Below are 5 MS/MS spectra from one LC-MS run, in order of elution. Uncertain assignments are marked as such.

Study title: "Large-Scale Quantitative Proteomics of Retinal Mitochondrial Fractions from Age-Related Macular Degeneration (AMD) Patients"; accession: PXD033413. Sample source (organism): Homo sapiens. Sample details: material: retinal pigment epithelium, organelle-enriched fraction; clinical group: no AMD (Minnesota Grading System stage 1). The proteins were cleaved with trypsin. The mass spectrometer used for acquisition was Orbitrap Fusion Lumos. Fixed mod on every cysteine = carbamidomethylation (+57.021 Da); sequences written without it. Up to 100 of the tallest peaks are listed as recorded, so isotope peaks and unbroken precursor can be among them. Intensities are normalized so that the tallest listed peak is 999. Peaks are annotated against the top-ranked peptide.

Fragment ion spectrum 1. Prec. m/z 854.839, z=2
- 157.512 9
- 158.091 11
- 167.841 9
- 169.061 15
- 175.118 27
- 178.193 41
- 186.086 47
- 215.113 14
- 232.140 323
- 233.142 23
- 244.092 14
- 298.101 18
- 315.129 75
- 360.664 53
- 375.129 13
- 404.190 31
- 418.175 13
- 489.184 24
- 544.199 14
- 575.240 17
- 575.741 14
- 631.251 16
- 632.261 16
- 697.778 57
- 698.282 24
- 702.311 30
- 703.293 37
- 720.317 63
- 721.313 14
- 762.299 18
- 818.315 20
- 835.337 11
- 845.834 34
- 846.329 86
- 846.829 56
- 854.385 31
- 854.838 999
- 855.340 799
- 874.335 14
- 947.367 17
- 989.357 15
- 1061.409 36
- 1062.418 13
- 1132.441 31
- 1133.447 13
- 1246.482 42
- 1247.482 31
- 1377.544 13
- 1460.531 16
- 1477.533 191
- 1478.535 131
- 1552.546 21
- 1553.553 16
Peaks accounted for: 175.12 = y1 +R; 232.14 = y2 +G; 404.19 = y4 +GD; 720.32 = y6 +CR; 835.34 = y7 +D; 418.18 = y7++; 575.24 = y10++ +ANE; 632.26 = y11++ +N; 697.78 = y12++ +M; 762.30 = y13++ +E; 186.09 = b2 +AN; 315.13 = b3 +E; 631.25 = b6 +MNA; 874.34 = b8 +NE; 989.36 = b9 +D; 1477.53 = b13; 215.11 = y2-NH3; 702.31 = y6-H2O; 703.29 = y6-NH3; 818.32 = y7-NH3; 947.37 = y8-NH3; 1061.41 = y9-NH3; 1132.44 = y10-NH3; 1246.48 = y11-NH3; 169.06 = b2-NH3; 298.10 = b3-NH3; 1460.53 = b13-NH3; 158.09 = a2; 845.83 = precursor-H2O++; 846.33 = precursor-NH3++; 854.84 = precursor++; 244.09 = internal-NE; 375.13 = internal-NEM; 489.18 = internal-DCRG; 233.14 = y2 isotope; 575.74 = y10++ isotope; 698.28 = y12++ isotope; 846.83 = precursor-NH3++ isotope; 855.34 = precursor++ isotope; 1062.42 = y9-NH3 isotope; 1133.45 = y10-NH3 isotope; 1247.48 = y11-NH3 isotope; 1478.54 = b13 isotope
Proposed peptide: ANEMNANEDCRGDGR
Chance of being right: 0.99
Chemical formula: C62H101N25O28S2

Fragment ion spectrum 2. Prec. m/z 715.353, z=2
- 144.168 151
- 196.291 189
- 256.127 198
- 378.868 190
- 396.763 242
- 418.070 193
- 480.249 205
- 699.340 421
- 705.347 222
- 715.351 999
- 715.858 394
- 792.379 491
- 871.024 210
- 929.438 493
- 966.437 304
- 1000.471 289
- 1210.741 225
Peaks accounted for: 705.35 = y6; 792.38 = y7 +S; 929.44 = y8 +H; 1000.47 = y9 +A; 715.35 = precursor++; 715.86 = precursor++ isotope
Proposed peptide: LTSQAHSSNTVER
Chance of being right: 0.90
Chemical formula: C57H96N20O23

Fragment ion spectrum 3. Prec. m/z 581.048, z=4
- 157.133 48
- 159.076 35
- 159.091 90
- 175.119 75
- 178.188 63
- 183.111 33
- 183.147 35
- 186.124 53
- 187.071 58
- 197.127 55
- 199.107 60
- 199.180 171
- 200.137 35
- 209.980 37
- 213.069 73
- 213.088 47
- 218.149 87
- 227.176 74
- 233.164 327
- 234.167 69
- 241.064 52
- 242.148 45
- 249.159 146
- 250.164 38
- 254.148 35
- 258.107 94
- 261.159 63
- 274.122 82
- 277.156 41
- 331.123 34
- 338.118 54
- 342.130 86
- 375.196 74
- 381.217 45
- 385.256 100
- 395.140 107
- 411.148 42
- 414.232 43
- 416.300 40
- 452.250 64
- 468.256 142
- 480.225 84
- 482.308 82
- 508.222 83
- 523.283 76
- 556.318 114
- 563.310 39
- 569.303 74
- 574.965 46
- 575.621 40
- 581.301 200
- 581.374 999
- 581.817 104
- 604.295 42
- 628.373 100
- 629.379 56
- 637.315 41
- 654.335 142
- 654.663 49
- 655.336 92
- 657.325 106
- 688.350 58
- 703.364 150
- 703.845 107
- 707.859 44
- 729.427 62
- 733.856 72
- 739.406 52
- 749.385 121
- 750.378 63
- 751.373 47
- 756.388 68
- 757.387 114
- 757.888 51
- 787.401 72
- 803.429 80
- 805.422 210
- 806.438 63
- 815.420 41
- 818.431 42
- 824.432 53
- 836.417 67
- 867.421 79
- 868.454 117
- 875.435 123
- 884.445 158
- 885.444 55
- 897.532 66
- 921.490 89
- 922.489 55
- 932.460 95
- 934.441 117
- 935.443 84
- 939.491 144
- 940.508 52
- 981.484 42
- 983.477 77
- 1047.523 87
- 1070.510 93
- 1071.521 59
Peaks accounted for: 218.15 = y2 +AK; 381.22 = y3 +Y; 452.25 = y4 +A; 523.28 = y5 +A; 749.39 = y7 +PE; 375.20 = y7++; 836.42 = y8 +S; 983.48 = y9 +F; 1070.51 = y10 +S; 604.30 = y11++ +H; 981.48 = y18++; 261.16 = b2 +FI; 803.43 = b7; 200.14 = y2-H2O; 233.16 = a2; 234.17 = a2 isotope; 1071.52 = y10 isotope
Proposed peptide: FIVGKEEIPTHSFSPEAAYAK
Chance of being right: 0.99
Chemical formula: C108H161N25O32

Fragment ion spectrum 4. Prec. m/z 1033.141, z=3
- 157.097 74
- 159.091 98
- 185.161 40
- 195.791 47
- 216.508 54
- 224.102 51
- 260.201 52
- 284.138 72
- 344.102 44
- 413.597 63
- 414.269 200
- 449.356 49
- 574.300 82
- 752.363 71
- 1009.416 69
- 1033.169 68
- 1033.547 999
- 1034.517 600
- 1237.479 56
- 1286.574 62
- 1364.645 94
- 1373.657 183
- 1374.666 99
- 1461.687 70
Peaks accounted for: 414.27 = y4; 574.30 = y5 +C; 1373.66 = y12; 1009.42 = b10; 157.10 = a2; 284.14 = internal-PW; 159.09 = immonium W; 1374.67 = y12 isotope
Proposed peptide: SPWGCVGHGALYHSQSPEAFFAHCPGIK
Chance of being right: 0.60

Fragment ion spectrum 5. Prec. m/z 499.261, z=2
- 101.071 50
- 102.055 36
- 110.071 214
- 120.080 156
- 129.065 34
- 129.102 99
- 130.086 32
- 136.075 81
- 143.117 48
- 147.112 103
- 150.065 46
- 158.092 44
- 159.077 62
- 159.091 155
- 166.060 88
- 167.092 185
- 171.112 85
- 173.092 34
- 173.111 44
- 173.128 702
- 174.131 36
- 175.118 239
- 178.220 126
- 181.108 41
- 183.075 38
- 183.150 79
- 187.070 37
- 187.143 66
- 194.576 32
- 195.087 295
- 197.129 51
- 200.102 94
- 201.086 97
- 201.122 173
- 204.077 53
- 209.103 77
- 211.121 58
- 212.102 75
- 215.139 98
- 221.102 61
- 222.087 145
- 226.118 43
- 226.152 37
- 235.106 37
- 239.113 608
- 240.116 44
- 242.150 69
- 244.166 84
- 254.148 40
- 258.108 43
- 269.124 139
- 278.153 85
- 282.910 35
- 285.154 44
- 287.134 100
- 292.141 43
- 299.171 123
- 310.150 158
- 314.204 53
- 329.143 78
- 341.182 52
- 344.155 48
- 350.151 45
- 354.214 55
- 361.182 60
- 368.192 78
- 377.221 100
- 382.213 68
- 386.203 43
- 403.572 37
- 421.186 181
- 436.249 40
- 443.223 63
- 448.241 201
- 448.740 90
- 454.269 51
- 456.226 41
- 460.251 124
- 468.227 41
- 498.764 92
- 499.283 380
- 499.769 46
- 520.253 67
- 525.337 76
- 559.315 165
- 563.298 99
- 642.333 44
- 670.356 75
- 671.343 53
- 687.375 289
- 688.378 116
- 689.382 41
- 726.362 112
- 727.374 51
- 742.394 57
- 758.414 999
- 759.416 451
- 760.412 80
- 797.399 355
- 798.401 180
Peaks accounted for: 147.11 = y1 +K; 278.15 = y2 +M; 377.22 = y3 +V; 563.30 = y4 +W; 726.36 = y5 +Y; 797.40 = y6 +A; 201.12 = b2 +SL; 129.10 = y1-H2O; 130.09 = y1-NH3; 254.15 = b3-H2O; 173.13 = a2; 244.17 = a3; 421.19 = internal-AYW; 520.25 = internal-AYWV; 136.08 = immonium Y; 159.09 = immonium W; 174.13 = a2 isotope; 798.40 = y6 isotope
Proposed peptide: SLAYWVMK
Chance of being right: 0.99
Chemical formula: C48H72N10O11S